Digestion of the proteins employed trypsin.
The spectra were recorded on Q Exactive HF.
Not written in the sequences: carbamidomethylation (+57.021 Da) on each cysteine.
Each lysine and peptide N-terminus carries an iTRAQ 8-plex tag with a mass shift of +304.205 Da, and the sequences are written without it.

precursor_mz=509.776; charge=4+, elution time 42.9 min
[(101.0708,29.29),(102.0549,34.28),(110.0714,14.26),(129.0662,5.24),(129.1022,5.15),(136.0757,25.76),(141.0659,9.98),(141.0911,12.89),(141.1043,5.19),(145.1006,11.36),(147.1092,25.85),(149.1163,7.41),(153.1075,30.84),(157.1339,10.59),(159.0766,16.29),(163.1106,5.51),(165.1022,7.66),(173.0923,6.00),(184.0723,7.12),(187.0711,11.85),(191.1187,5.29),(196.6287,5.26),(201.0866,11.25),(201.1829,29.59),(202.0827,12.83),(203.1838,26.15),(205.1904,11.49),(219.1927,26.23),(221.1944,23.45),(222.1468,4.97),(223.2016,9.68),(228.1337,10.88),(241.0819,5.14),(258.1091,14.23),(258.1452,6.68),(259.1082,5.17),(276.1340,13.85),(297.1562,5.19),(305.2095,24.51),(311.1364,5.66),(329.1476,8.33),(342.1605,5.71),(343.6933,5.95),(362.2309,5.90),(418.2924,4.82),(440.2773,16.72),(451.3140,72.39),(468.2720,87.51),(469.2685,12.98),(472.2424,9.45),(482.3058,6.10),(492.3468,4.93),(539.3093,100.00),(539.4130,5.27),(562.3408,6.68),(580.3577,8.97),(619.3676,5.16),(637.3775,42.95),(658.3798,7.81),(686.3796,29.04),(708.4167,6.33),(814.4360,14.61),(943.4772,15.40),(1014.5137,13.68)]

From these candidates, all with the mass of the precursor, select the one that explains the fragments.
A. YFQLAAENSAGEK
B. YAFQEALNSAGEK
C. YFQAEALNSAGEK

Candidate B, YAFQEALNSAGEK.

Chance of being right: 99%
Fragment annotation:
101.0708 imm(Q)
102.0549 imm(E)
129.0662 int(AG)
136.0757 imm(Y)
141.0659 int(SA-H2O)
159.0766 int(SA)
173.0923 int(EA-CO)
184.0723 int(NS-H2O)
187.0711 int(GE)
201.0866 int(EA)
202.0827 int(NS)
228.1337 int(LN)
258.1091 int(QE)
276.1340 int(FQ)
305.2095 tag ion
440.2773 a1
451.3140 y1
468.2720 b1
539.3093 b2
580.3577 y2
619.3676 y3-H2O
637.3775 y3
658.3798 a3
686.3796 b3
708.4167 y4
814.4360 b4
943.4772 b5
1014.5137 b6